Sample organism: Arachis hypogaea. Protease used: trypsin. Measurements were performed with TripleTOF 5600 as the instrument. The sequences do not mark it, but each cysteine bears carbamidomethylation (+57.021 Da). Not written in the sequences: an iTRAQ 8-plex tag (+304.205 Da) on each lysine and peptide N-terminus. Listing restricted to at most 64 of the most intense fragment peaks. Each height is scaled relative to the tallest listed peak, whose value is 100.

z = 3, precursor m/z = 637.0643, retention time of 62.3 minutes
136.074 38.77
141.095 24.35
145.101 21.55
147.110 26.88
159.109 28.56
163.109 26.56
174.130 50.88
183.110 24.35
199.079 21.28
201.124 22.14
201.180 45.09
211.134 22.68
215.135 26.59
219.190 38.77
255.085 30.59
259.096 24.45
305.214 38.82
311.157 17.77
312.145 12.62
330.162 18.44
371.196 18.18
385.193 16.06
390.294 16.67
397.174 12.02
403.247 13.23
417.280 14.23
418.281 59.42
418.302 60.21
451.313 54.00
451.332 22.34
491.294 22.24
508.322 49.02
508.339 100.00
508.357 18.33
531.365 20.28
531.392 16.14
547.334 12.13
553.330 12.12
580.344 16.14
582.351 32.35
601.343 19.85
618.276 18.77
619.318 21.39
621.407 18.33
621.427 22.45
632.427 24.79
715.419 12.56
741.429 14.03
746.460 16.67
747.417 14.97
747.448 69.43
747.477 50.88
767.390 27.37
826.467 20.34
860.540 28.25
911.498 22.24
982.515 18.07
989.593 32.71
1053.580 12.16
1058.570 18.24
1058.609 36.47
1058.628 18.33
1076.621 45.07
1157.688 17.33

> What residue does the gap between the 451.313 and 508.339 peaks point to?
The residue mass of glycine (G) is 57.021, which matches the gap of 57.026.

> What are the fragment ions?
451.313 is y1 +K, 508.339 is y2 +G, 621.427 is y3 +L, 746.460 is y11(2+), 418.302 is b1 +I, 632.427 is b3 +LT, 747.448 is b4 +D, 860.540 is b5 +I, 989.593 is b6 +E, 1076.621 is b7 +S, 1058.609 is b7-H2O, 1157.688 is b8-H2O, 390.294 is a1, 305.214 is tag ion

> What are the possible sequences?
ILTDIESVLLGK (prob. 0.99)